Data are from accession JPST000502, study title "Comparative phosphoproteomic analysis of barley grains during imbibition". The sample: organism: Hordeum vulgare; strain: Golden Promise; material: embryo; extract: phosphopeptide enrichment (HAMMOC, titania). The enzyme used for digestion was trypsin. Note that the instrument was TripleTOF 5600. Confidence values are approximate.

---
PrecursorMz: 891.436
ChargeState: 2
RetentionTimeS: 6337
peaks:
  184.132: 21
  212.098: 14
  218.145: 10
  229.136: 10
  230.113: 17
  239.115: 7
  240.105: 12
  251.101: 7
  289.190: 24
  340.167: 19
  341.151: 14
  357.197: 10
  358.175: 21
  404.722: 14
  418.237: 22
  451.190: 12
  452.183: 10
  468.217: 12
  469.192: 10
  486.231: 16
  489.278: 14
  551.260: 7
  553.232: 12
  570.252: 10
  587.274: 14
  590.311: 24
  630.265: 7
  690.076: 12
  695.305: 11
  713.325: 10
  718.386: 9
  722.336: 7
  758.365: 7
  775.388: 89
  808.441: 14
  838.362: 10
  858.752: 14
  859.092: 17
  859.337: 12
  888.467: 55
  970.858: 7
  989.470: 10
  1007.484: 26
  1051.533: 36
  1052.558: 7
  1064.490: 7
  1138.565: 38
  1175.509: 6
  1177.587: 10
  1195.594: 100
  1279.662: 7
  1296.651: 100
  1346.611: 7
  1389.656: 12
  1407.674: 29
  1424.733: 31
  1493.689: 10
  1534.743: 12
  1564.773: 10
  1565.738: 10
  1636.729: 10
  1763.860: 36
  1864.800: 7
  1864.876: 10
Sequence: GTAQQTGSYIGQTAEAAK - confident, 99%
Modified residues: none; Molecular formula: C74H120N22O29; Share of listed intensity explained: 64%; Bond coverage: 12 of 17; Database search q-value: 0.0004; Precursor neutral mass: 1780.857 Da; Residues whose order the peaks leave open: G1-A3, T13-A14, A16-K18
Annotation: b3 at 230.113, SY internal at 251.101, y3 at 289.190, b4-H2O at 340.167, b4-NH3 at 341.151, b4 at 358.175, y4 at 418.237, b5-H2O at 468.217, b5 at 486.231, b6-NH3 at 570.252, b6 at 587.274, y6 at 590.311, b8-H2O at 713.325, y7 at 718.386, y8-NH3 at 758.365, y8 at 775.388, y9 at 888.467, b10-H2O at 989.470, b10 at 1007.484, y10 at 1051.533, b11 at 1064.490, y11 at 1138.565, y12-H2O at 1177.587, y12 at 1195.594, y13 at 1296.651, b14-H2O at 1346.611, y14-NH3 at 1407.674, b15 at 1493.689, y15-H2O at 1534.743